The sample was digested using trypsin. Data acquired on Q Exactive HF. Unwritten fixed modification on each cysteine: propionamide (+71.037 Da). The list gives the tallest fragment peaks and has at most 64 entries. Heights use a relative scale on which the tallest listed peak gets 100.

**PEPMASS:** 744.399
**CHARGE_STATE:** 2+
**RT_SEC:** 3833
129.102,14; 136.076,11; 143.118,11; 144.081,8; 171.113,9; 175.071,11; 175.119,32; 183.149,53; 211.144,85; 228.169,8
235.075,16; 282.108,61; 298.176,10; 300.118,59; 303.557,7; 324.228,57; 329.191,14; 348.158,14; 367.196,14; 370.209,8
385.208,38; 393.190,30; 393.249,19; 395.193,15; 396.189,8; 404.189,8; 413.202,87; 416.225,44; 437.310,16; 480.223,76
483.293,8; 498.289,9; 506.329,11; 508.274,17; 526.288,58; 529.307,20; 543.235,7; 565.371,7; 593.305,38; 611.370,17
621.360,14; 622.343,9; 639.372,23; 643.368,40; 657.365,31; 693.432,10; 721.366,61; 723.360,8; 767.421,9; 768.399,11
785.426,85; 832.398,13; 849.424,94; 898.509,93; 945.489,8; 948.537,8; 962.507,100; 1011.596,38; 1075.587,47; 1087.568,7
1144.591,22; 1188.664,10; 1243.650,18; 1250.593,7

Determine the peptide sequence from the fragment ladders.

Neutral mass 1486.783 Da (precursor m/z 744.399, 2+).

Beginning at water plus a proton (19.018), read the y ions from the C-terminus:
y1 175.119: +156.101 = R
y3 393.190: +218.071 = a gap that could be A + M(+15.99), or M + S
y4 480.223: +87.033 = S
y5 593.305: +113.082 = L/I
y6 721.366: +128.061 = Q
y7 849.424: +128.058 = Q
y8 962.507: +113.083 = L/I
y9 1075.587: +113.080 = L/I
y10 1188.664: +113.077 = L/I
MH+ exceeds the last y ion by 299.13, corresponding to an unresolved gap

Take a proton (1.007) as the start and read the b series from the N-terminus:
b 300.118: +299.111 = an unresolved gap
b 413.202: +113.084 = L/I
b 526.288: +113.086 = L/I
b 639.372: +113.084 = L/I
b 767.421: +128.049 = Q

These singly charged ions give only part of the sequence: [299.111]LLLQQLS[218.071]R. Each L may be isoleucine.

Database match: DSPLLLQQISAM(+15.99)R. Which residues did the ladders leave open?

Gap 299.111 -> DSP (299.112)
Gap 218.071 -> AM(+15.99) (218.073)
Peptide mass: 1486.781 Da (calculated).

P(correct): 0.99
Fragment matches:
- y1 +R, 175.12
- y3 +AM(+15.99), 393.19
- y4 +S, 480.22
- y5 +I, 593.31
- y6 +Q, 721.37
- y7 +Q, 849.42
- y8 +L, 962.51
- y9 +L, 1075.59
- y10 +L, 1188.66
- y11 2+ +P, 643.37
- b3 +DSP, 300.12
- b4 +L, 413.20
- b5 +L, 526.29
- b6 +L, 639.37
- b7 +Q, 767.42
- y3-CH4SO, 329.19
- y4-CH4SO, 416.23
- y5-CH4SO, 529.31
- y6-CH4SO, 657.37
- y7-CH4SO, 785.43
- y7-NH3, 832.40
- y8-CH4SO, 898.51
- y8-NH3, 945.49
- y9-CH4SO, 1011.60
- y11-CH4SO 2+, 611.37
- b3-H2O, 282.11
- b4-H2O, 395.19
- b5-H2O, 508.27
- b6-H2O, 621.36
- a2, 175.07
- a4, 385.21
- a5, 498.29
- PL-CO internal, 183.15
- PL internal, 211.14
- SPL internal, 298.18
- PLL internal, 324.23
- LQQ internal, 370.21
- PLLL internal, 437.31
- LLQQ internal, 483.29
- PLLLQ internal, 565.37
- PLLLQQ internal, 693.43